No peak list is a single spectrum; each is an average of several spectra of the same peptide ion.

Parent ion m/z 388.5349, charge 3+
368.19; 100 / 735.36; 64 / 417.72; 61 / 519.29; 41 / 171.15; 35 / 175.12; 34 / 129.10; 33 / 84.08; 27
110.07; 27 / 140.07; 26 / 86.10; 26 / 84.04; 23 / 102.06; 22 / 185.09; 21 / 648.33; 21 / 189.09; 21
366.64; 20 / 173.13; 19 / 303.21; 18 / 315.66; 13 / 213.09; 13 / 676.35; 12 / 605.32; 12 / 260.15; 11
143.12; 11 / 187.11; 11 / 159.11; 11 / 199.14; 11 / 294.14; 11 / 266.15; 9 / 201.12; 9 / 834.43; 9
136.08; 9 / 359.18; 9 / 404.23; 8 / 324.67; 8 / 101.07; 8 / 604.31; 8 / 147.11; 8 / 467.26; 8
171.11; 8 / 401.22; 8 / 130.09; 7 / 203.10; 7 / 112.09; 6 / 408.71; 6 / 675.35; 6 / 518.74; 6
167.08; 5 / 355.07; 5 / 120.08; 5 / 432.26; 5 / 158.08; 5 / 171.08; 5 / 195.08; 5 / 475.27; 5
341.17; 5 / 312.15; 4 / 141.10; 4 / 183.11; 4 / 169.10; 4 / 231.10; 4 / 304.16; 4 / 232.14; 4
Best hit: ETVVSESEKR
Confidence: confident
Lower-ranked matches: -
Elemental formula: C47H82N14O20
Explained intensity: 64%
Bonds covered: 8 of 9
What each peak is:
y1: 175.12
y2: 303.21
y3: 432.26
y4: 519.29
y4^2: 260.15
y5: 648.33
y5^2: 324.67
y6: 735.36
y6^2: 368.19
y7: 834.43
y7^2: 417.72
y8^2: 467.26
b2: 231.10
y5-H2O^2: 315.66
y6-H2O^2: 359.18
y7-H2O^2: 408.71
b2-H2O: 213.09
b3-H2O: 312.15
a1: 102.06
a2: 203.10
VS-CO internal: 159.11
VS-H2O internal: 169.10
VV-CO internal: 171.15
TV-CO internal: 173.13
TV-H2O internal: 183.11
VS internal: 187.11
VV internal: 199.14
TV internal: 201.12
E-H2O immonium: 84.04
K-NH3 immonium: 84.08
R-NH3 immonium: 112.09

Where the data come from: Organism: Escherichia coli. Frag. method: HCD.